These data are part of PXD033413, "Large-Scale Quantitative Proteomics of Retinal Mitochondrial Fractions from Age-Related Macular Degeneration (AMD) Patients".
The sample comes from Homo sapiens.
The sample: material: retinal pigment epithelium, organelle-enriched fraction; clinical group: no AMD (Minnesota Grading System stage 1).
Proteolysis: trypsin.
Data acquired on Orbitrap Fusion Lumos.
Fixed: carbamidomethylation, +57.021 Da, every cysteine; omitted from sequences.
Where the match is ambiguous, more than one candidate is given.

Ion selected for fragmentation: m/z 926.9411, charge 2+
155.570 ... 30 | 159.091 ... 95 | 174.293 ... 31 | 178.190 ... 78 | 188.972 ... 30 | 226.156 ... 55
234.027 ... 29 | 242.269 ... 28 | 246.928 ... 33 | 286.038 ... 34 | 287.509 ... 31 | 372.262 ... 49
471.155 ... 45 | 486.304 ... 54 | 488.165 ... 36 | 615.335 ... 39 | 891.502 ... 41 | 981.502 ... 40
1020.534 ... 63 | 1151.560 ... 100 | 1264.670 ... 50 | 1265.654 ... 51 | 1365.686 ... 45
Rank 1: WGEDTLMEYLENPKK 99%
Chemical formula: C83H125N19O27S
Precursor error: -2.0 ppm
Intensity explained: 54%
Source protein: Cytochrome c (CYCS, P99999)
Species: Homo sapiens
Cleavage: one end was not made by the enzyme
Order not fixed by the main ion series: W1-D4, Y9-L10, P13-K15
Fragment assignments:
1151.560 → y9
159.091 → W immonium
1020.534 → y8
226.156 → int(PK)
486.304 → y4
1264.670 → y10
372.262 → y3
1365.686 → y11
891.502 → y7
615.335 → y5